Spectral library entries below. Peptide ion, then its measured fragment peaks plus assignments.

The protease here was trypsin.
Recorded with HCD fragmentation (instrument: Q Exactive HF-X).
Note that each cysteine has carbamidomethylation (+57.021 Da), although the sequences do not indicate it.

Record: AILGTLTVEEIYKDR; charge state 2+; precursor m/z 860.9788
1) (120.081 0.16)
2) (129.102 0.15)
3) (136.075 0.28) "immonium Y"
4) (147.112 0.11)
5) (157.133 0.71) "a2"
6) (175.119 0.42) "y1"
7) (185.128 0.78) "b2"
8) (187.144 0.09) "internal TL-CO"
9) (197.129 0.13) "internal TL-H2O"
10) (212.102 0.10)
11) (212.139 0.08)
12) (215.139 0.16) "internal TL"
13) (215.353 0.07)
14) (216.098 0.38)
15) (231.098 0.07)
16) (242.149 0.13)
17) (246.091 0.18)
18) (254.150 0.22)
19) (255.145 0.49)
20) (272.164 0.20)
21) (290.148 0.09) "y2"
22) (298.212 0.19) "b3"
23) (304.978 0.07)
24) (325.186 0.11)
25) (329.183 0.08)
26) (343.198 0.13)
27) (345.158 0.14)
28) (355.238 0.09) "b4"
29) (418.242 0.10) "y3"
30) (428.286 0.12) "a5"
31) (438.269 0.28) "b5-H2O"
32) (454.269 0.08)
33) (456.281 0.25) "b5"
34) (468.279 0.07)
35) (499.267 0.23)
36) (516.294 0.16)
37) (546.323 0.07)
38) (551.356 0.15) "b6-H2O"
39) (576.798 0.13) "y9^2+"
40) (581.304 0.28) "y4"
41) (633.334 0.09)
42) (652.398 0.08) "b7-H2O"
43) (683.864 0.11) "y11^2+"
44) (694.388 0.18) "y5"
45) (712.377 0.36) "y12^2+"
46) (759.914 0.20) "y13-H2O^2+"
47) (760.418 0.23) "y13-H2O^2+ isotope"
48) (768.917 0.42) "y13^2+"
49) (798.471 0.11)
50) (823.429 0.24) "y6"
51) (843.424 0.25)
52) (851.974 0.11) "p-H2O^2+"
53) (852.465 0.09) "p-NH3^2+"
54) (952.474 0.64) "y7"
55) (1051.541 0.56) "y8"
56) (1152.588 1.00) "y9"
57) (1265.673 0.50) "y10"
58) (1295.697 0.10)
59) (1366.730 0.20) "y11"
60) (1405.718 0.09)
61) (1423.739 0.71) "y12"
62) (1458.775 0.07)
63) (1518.803 0.08) "y13-H2O"
64) (1536.812 0.25)
Certainty: almost certain, 99%

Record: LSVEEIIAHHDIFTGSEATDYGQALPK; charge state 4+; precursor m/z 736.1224
1) (217.082 0.10) "internal SE"
2) (226.155 0.15) "y2-H2O"
3) (227.103 0.30)
4) (244.165 0.82) "y2"
5) (251.102 0.11)
6) (257.124 0.12) "internal GQA"
7) (296.197 0.09)
8) (300.156 0.16)
9) (304.982 0.11)
10) (326.170 0.13)
11) (357.250 0.14) "y3"
12) (399.223 0.10)
13) (428.287 0.09) "y4"
14) (503.294 0.09)
15) (533.267 0.07)
16) (535.211 0.07)
17) (566.290 0.07)
18) (613.366 0.49) "y6"
19) (622.814 0.15) "b11^2+"
20) (635.327 0.07)
21) (635.816 0.09)
22) (644.329 1.00)
23) (655.882 0.07)
24) (665.363 0.08)
25) (671.361 0.07) "b6"
26) (679.363 0.25) "b12^2+"
27) (689.373 0.18)
28) (695.318 0.08)
29) (738.893 0.08)
30) (752.891 0.12) "b13^2+"
31) (776.428 0.54) "y7"
32) (794.404 0.13) "b14-H2O^2+"
33) (802.449 0.08)
34) (803.419 0.09) "b14^2+"
35) (822.922 0.12) "b15-H2O^2+"
36) (831.918 0.18) "b15^2+"
37) (847.422 0.07)
38) (866.435 0.36) "b16-H2O^2+"
39) (875.439 0.12) "b16^2+"
40) (876.431 0.08)
41) (891.452 0.38) "y8"
42) (918.473 0.11)
43) (930.954 0.16) "b17-H2O^2+"
44) (931.451 0.21) "b17-H2O^2+ isotope"
45) (939.970 0.32) "b17^2+"
46) (962.483 0.33)
47) (975.491 0.55) "b18^2+"
48) (975.979 0.12)
49) (992.503 0.20) "y9"
50) (1025.522 0.07)
51) (1044.525 0.07)
52) (1045.532 0.11) "y10-H2O"
53) (1061.559 0.27)
54) (1062.547 0.13)
55) (1074.563 0.31)
56) (1075.004 0.07)
57) (1075.535 0.09)
58) (1083.526 0.28) "b20^2+"
59) (1084.513 0.11)
60) (1190.586 0.11)
61) (1193.577 0.07) "b22^2+"
62) (1244.617 0.11) "b11"
63) (1287.642 0.20)
64) (1357.700 0.13) "b12"
Certainty: almost certain, 99%

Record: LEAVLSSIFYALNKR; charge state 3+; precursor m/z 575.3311
1) (120.081 0.84) "immonium F"
2) (129.102 0.12)
3) (130.087 0.12)
4) (133.086 0.09)
5) (136.076 0.28) "immonium Y"
6) (143.118 0.28) "internal AV-CO"
7) (144.104 0.10)
8) (147.113 0.19)
9) (171.113 0.31) "internal AV"
10) (173.129 0.17) "internal LS-CO"
11) (175.119 0.40) "y1"
12) (185.165 0.21) "internal VL-CO"
13) (201.088 0.12) "internal EA"
14) (201.123 0.34) "internal LS"
15) (213.161 0.16) "internal VL"
16) (215.139 1.00) "a2"
17) (229.118 0.14)
18) (233.168 0.10)
19) (234.145 0.10)
20) (243.133 0.96) "b2"
21) (270.145 0.19)
22) (305.001 0.22)
23) (314.171 0.29) "b3"
24) (530.334 0.20) "y4"
25) (556.822 0.14)
26) (587.350 0.16)
27) (599.836 0.19) "y10^2+"
28) (601.378 0.32) "y5"
29) (656.370 0.34) "y11^2+"
30) (741.424 0.16) "y13^2+"
31) (764.443 0.56) "y6"
32) (765.429 0.23)
33) (911.507 0.97) "y7"
34) (1024.601 0.17) "y8"
35) (1111.617 0.31) "y9"
36) (1198.648 0.40) "y10"
37) (1311.743 0.13) "y11"
38) (1312.744 0.18) "y11 isotope"
Certainty: almost certain, 99%